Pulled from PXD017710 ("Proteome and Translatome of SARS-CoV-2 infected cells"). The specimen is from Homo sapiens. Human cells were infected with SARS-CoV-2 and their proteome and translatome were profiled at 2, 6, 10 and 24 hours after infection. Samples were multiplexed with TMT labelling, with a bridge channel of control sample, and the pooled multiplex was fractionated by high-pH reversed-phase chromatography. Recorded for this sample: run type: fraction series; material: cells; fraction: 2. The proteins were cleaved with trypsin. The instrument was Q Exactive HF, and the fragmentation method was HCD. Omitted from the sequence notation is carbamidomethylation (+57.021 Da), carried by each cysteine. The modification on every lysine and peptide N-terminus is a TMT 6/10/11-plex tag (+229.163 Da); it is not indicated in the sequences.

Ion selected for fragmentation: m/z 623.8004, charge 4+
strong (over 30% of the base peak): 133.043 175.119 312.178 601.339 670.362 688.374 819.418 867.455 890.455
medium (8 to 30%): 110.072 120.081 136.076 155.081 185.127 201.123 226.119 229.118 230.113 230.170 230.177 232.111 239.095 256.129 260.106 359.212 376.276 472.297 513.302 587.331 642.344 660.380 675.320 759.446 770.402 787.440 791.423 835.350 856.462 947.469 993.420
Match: ELESVCVVEAGPGTCTFDHR [almost certain]
Theoretical neutral mass: 2491.1674 Da | Precursor error: +2.0 ppm | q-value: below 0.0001 | Protein: 2',5'-phosphodiesterase 12 (PDE12, Q6L8Q7) | Organism: Homo sapiens | Residues the ladder does not order: V7-P12, G13-T14, T16-D18
Fragment matches: imm(H) at 110.072; imm(F) at 120.081; imm(C(cam)) at 133.043; internal GP at 155.081; y1 at 175.119; internal VE-CO at 201.123; internal AGP at 226.119; internal VE at 229.118; cleaved tag at 230.170; internal VC-CO at 232.111; internal PGT at 256.129; internal VC at 260.106; y2 at 312.178; b1 at 359.212; b2 at 472.297; b3 at 601.339; a4 at 660.380; b4-H2O at 670.362; y5 at 675.320; b4 at 688.374; a5 at 759.446; b5 at 787.440; y6 at 835.350; b6 at 947.469; y8 at 993.420